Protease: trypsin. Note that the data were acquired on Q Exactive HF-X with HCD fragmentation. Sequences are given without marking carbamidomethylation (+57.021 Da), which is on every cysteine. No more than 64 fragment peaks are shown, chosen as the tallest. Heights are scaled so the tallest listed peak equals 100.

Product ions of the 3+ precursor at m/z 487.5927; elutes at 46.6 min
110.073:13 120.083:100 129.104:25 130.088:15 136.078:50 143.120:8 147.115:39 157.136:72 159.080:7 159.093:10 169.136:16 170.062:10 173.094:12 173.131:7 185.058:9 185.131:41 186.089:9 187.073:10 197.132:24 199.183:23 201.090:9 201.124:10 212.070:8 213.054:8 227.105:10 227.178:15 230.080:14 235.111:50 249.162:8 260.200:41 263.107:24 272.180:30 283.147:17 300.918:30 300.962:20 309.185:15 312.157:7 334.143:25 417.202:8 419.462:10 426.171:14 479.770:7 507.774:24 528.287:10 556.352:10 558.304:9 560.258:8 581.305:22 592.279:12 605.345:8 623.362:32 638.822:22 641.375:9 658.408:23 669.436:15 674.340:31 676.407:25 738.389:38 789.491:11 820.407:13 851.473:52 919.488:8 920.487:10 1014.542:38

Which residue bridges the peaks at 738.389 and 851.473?
The observed gap, 113.084, agrees with the residue mass of leucine or isoleucine (L/I), 113.084.

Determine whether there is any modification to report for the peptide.
Nope.

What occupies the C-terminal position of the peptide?
Residue: lysine (K).

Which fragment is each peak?
ion	m/z
y1 +K	147.115
y2 +I	260.200
y5 +HPE	623.362
y6 +D	738.389
y7 +L	851.473
y8 +Y	1014.542
y8++	507.774
y9++ +F	581.305
y10++ +D	638.822
y11++ +A	674.340
b2 +IA	185.131
y1-H2O	129.104
y1-NH3	130.088
y5-H2O	605.345
b5-H2O	592.279
b7-H2O	820.407
a2	157.136
internal AD-CO	159.080
internal AD	187.073
internal PE	227.105
internal DF-CO	235.111
internal DF	263.107
internal ADF	334.143
internal DFY	426.171
imm. H	110.073
imm. F	120.083
imm. Y	136.078

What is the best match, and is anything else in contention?
IADFYLDHPEIK
Confidence: confident, 99%

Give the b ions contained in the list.
b2.

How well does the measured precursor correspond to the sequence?
Compared with the calculated m/z (487.5855), the error amounts to +14.7 ppm.